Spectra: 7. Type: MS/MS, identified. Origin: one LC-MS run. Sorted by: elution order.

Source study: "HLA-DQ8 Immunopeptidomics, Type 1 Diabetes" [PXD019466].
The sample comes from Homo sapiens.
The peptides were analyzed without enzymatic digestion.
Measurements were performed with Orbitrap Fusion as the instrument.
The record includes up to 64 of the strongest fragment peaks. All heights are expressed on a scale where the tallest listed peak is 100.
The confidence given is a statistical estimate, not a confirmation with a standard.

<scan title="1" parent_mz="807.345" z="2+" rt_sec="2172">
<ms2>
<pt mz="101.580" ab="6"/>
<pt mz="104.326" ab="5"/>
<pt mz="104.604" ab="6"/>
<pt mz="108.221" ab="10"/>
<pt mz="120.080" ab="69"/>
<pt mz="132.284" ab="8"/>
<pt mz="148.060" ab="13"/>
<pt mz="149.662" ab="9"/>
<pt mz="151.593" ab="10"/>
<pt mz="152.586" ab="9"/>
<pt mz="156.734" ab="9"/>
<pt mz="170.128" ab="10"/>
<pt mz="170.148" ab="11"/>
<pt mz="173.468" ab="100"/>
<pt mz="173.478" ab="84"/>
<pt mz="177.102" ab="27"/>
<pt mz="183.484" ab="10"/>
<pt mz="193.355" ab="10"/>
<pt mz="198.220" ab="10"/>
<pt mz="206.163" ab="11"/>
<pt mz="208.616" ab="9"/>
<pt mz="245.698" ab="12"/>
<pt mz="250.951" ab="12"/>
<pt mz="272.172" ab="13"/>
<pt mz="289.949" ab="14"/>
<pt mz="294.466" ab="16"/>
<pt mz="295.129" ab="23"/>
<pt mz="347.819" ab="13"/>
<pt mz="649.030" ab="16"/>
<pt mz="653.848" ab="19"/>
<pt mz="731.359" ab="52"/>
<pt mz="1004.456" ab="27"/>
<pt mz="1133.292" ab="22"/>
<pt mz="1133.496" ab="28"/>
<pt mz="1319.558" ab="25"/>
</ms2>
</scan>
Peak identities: 148.060 y1+ +E, 295.129 y2+ +F, 731.359 b7+, 1004.456 b10+ +SAD, 1133.496 b11+ +E, 1319.558 b13+ +EG, 120.080 immonium F
Likeliest peptide: KSTEGEVSADEEGFE
Estimated confidence: 90%
Other candidates: n/a
Modifications: none
Matched intensity: 32%
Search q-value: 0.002

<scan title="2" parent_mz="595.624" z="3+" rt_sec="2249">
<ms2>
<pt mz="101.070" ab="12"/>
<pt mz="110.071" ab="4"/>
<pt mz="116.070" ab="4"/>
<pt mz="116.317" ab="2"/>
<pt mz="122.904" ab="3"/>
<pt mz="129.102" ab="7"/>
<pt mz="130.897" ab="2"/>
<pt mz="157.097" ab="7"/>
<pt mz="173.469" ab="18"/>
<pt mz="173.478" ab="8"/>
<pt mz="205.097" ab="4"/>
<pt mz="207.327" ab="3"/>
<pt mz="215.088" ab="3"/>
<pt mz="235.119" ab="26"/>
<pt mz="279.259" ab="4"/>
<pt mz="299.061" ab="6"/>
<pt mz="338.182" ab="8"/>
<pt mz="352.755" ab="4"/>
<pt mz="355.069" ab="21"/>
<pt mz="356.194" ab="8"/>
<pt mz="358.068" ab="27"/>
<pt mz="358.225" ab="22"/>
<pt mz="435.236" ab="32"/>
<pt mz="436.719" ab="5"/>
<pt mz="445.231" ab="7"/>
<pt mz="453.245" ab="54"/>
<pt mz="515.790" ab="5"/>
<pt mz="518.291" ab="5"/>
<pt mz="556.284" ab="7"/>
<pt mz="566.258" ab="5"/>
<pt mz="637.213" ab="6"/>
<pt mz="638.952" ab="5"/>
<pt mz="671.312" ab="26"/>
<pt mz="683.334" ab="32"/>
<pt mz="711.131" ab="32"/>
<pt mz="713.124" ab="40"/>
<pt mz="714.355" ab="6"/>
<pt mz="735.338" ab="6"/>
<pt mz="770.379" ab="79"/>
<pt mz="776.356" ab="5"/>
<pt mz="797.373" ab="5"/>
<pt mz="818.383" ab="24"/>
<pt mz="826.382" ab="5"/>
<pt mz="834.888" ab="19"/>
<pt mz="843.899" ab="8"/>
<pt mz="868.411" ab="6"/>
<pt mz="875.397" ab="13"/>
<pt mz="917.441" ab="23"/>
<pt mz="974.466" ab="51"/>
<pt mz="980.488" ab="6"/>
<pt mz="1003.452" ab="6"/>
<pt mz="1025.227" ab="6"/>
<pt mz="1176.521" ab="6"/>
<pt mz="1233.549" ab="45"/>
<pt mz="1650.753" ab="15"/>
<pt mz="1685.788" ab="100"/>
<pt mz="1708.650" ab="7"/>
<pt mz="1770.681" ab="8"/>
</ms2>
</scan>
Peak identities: 356.194 y3+ +HTV, 453.245 y4+ +P, 683.334 y6+ +TE, 868.411 y8+ +GQ, 1685.788 y15+, 157.097 b2+ +VG, 556.284 b5+ +QDR, 770.379 b7+ +VD, 917.441 b8+ +F, 974.466 b9+ +G, 338.182 y3-H2O+, 435.236 y4-H2O+, 834.888 y15-NH3++, 1650.753 b15-NH3+, 129.102 a2+, 205.097 internal FG, 235.119 internal PH, 101.070 immonium Q, 110.071 immonium H
Likeliest peptide: VGQDRVDFGQTEPHTV
Estimated confidence: 99%
Other candidates: n/a
Modifications: none
Matched intensity: 54%
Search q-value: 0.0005

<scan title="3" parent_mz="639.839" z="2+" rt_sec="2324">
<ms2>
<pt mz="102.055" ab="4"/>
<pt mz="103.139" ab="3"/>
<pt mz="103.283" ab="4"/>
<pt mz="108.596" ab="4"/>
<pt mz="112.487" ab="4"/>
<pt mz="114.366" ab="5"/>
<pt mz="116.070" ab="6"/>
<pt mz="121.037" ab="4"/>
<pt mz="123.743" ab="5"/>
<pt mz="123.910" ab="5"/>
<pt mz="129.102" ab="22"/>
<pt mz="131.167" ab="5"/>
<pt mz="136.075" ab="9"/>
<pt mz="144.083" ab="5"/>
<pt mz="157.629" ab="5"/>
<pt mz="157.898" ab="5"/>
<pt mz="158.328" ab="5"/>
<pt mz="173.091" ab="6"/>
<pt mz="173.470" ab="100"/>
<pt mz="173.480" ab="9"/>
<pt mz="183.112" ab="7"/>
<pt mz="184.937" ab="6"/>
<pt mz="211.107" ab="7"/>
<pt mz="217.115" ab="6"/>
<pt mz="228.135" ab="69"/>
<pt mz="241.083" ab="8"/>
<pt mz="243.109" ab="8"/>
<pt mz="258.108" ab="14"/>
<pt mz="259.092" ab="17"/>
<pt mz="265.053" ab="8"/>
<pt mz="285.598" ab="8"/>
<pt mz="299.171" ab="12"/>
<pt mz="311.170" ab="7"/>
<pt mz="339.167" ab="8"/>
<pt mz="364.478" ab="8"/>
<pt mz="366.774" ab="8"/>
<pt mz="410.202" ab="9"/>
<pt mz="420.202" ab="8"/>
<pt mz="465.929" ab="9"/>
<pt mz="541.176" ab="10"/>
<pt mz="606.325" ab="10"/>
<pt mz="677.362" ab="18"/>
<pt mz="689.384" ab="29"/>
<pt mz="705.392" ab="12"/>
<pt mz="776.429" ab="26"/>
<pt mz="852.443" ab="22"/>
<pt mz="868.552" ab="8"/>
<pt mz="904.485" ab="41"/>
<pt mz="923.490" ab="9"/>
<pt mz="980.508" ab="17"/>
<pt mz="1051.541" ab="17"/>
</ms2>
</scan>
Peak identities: 689.384 y6+, 852.443 y7+ +Y, 923.490 y8+ +A, 980.508 y9+ +G, 1051.541 y10+ +A, 228.135 b2+ +LN, 299.171 b3+ +A, 904.485 b9+, 258.108 y2-H2O+, 259.092 y2-NH3+, 211.107 b2-NH3+, 339.167 b4-NH3+, 410.202 b5-NH3+, 243.109 internal NAG, 102.055 immonium E, 136.075 immonium Y
Likeliest peptide: LNAGAYSKVVQE
Estimated confidence: 99%
Other candidates: n/a
Modifications: none
Matched intensity: 44%
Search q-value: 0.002

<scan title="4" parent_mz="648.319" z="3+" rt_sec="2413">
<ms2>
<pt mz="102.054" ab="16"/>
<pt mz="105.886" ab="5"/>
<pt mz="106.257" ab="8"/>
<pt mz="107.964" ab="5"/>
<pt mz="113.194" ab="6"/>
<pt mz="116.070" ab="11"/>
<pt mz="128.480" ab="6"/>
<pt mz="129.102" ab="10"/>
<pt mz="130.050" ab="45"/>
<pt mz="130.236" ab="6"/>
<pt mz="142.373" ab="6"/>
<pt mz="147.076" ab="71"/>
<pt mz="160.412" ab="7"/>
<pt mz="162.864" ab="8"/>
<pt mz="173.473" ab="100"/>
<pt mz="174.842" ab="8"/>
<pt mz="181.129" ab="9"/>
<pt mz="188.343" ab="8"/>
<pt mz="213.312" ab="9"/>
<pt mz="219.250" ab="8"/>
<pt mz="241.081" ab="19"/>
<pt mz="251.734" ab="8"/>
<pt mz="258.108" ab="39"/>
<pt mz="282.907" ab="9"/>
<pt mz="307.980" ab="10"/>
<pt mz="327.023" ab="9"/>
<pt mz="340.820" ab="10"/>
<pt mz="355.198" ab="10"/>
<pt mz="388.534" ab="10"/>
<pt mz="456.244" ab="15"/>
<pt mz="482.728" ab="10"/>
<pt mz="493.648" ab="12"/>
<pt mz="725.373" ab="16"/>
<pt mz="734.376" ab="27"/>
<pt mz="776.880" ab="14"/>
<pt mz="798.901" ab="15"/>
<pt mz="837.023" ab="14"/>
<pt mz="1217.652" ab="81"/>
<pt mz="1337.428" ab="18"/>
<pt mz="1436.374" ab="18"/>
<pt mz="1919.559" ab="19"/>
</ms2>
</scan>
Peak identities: 147.076 y1+ +Q, 456.244 b4+, 1217.652 b11+, 734.376 b13++ +YS, 798.901 b14++ +E, 130.050 y1-NH3+, 258.108 y2-H2O+, 725.373 b13-H2O++, 355.198 internal PEK, 102.054 immonium E
Likeliest peptide: TPEKVPTHIVDYSEAEQ
Estimated confidence: 90%
Other candidates: n/a
Modifications: none
Matched intensity: 45%
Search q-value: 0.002

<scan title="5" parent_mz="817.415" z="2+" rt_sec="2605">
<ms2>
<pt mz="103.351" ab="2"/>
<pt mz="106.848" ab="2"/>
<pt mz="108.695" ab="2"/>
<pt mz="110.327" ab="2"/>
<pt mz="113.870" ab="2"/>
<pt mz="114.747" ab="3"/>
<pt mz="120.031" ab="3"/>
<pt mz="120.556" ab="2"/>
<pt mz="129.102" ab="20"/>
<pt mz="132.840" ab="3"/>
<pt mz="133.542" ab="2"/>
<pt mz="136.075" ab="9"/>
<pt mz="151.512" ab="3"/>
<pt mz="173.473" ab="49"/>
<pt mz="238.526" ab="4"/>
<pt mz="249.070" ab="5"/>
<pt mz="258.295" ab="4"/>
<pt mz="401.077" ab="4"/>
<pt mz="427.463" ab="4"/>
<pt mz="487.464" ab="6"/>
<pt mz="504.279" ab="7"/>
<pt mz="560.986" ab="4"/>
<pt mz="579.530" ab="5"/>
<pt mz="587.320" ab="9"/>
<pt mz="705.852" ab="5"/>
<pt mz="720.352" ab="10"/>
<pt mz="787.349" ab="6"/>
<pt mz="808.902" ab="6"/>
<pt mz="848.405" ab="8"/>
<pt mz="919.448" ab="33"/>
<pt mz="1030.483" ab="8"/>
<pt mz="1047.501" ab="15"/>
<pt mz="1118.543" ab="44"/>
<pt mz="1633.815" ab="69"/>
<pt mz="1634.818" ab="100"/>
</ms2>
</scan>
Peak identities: 504.279 y4+, 720.352 y6+ +TD, 848.405 y7+ +Q, 919.448 y8+ +A, 1047.501 y9+ +Q, 1118.543 y10+ +A, 587.320 b5+, 1030.483 y9-NH3+, 808.902 p-NH3++, 1633.815 p+, 136.075 immonium Y, 1634.818 p+ iso1
Likeliest peptide: [-17.0265]-QIYKAQAQTDRESL
Estimated confidence: 90%
Other candidates: n/a
Modifications: cyclisation to pyroglutamate on the N-terminus
Matched intensity: 69%
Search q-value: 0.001

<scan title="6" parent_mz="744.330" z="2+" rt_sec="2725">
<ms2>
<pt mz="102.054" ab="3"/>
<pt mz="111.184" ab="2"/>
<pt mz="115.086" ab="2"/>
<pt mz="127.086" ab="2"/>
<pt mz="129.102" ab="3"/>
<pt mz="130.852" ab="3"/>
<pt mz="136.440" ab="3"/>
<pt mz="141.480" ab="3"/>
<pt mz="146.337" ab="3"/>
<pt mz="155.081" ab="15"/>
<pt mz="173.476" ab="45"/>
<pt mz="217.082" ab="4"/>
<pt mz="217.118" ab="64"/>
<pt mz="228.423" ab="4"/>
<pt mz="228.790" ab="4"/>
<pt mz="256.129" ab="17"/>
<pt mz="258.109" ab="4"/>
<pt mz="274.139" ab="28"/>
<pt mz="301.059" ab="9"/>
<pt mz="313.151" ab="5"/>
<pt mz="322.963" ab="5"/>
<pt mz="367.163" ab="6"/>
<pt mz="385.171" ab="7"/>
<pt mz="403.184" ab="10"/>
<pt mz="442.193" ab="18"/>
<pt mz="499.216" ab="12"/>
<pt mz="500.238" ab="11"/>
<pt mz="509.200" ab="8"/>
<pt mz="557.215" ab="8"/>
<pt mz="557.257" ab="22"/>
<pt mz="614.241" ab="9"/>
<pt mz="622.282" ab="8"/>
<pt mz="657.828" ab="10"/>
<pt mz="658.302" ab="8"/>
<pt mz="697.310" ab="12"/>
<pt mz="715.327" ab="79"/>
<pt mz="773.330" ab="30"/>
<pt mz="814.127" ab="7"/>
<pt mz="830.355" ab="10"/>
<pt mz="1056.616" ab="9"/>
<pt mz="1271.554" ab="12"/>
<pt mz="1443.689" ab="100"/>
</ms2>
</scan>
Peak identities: 217.118 y2+ +PT, 274.139 y3+ +G, 403.184 y4+ +E, 715.327 y7+ +PSQ, 830.355 y8+ +D, 217.082 b2+ +SE, 658.302 b7+, 773.330 b8+ +D, 1271.554 b13+, 102.054 y1-H2O+, 256.129 y3-H2O+, 385.171 y4-H2O+, 697.310 y7-H2O+, 127.086 internal GP-CO, 155.081 internal GP, 258.109 internal QE, 313.151 internal PSQ, 442.193 internal PSQE, 499.216 internal PSQEG, 500.238 internal PSSLD
Likeliest peptide: SEGPSSLDPSQEGPT
Estimated confidence: 90%
Other candidates: n/a
Modifications: none
Matched intensity: 56%
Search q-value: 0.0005

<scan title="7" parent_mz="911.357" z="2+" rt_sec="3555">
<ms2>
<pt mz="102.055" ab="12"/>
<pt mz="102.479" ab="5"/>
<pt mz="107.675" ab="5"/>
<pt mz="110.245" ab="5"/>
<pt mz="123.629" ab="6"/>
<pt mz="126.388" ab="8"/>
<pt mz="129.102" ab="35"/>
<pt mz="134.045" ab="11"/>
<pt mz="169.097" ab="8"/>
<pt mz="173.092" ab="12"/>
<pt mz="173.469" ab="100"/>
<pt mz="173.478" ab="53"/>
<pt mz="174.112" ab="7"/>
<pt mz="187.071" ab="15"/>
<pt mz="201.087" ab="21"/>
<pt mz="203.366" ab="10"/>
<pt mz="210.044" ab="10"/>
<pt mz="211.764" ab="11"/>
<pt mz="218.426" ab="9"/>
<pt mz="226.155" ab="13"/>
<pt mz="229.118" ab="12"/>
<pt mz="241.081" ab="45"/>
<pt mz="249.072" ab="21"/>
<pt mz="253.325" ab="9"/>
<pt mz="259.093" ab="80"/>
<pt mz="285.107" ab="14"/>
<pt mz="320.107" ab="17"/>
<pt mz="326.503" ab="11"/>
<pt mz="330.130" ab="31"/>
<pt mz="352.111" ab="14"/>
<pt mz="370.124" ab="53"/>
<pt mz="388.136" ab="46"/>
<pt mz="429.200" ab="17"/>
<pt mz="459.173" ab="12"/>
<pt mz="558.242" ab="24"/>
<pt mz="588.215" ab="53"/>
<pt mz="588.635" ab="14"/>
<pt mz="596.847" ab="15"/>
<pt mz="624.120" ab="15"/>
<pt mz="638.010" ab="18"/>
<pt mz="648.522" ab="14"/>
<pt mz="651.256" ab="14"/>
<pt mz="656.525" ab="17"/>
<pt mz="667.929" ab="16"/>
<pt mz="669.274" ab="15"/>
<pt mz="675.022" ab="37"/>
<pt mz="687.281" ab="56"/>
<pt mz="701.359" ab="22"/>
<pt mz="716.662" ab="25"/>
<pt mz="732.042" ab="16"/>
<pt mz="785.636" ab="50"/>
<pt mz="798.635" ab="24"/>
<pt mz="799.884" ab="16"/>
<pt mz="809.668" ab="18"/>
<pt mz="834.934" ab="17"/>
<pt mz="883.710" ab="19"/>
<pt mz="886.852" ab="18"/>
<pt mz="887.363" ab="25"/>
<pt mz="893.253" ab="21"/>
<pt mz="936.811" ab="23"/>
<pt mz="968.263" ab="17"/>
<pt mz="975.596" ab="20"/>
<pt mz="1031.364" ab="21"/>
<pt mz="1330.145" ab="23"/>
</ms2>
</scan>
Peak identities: 134.045 y1+ +D, 249.072 y2+ +D, 320.107 y3+ +A, 201.087 b2+ +AE, 330.130 b3+ +E, 459.173 b4+ +E, 588.215 b5+ +E, 687.281 b6+ +V, 887.363 b8+ +AE, 669.274 b6-H2O+, 173.092 a2+, 102.055 immonium E
Likeliest peptide: AEEEEVAEVEEEEADD
Estimated confidence: 99%
Other candidates: n/a
Modifications: none
Matched intensity: 20%
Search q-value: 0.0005